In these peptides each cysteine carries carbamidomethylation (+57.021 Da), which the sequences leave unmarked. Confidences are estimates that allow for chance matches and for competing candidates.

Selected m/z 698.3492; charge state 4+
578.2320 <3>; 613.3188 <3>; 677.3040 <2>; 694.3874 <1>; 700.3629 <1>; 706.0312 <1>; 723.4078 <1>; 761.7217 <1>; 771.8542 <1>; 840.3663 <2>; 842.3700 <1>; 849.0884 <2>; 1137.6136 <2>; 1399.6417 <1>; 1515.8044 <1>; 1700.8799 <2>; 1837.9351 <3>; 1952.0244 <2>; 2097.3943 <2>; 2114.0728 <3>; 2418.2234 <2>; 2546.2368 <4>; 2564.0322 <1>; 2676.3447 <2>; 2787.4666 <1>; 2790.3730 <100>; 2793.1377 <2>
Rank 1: DKEHLWK(hib)LIHEGGAHIYVCGDAR
Confidence: very weak, 25%
Close rivals: DK(hib)EHLWKLIHEGGAHIYVCGDAR [very weak, 10%]
Precursor neutral mass: 2789.368 Da
Peak annotations for the leading candidate:
m/z 578.2320: y5
m/z 677.3040: y6
m/z 840.3663: y7
m/z 2418.2234: y20
m/z 1515.8044: b11
m/z 1700.8799: b14
m/z 1837.9351: b15
m/z 613.3188: b15+++
m/z 2114.0728: b17
m/z 849.0884: b21+++
m/z 2790.3730: parent

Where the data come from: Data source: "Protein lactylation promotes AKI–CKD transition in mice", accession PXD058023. Taxon: Mus musculus. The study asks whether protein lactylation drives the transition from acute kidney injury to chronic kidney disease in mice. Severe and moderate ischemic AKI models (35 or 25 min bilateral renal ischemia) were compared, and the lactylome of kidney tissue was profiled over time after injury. Proteins were subjected to digestion with trypsin. What were the spectra measured on? timsTOF Pro. The software merged each recognised isotope cluster into one peak at charge 1.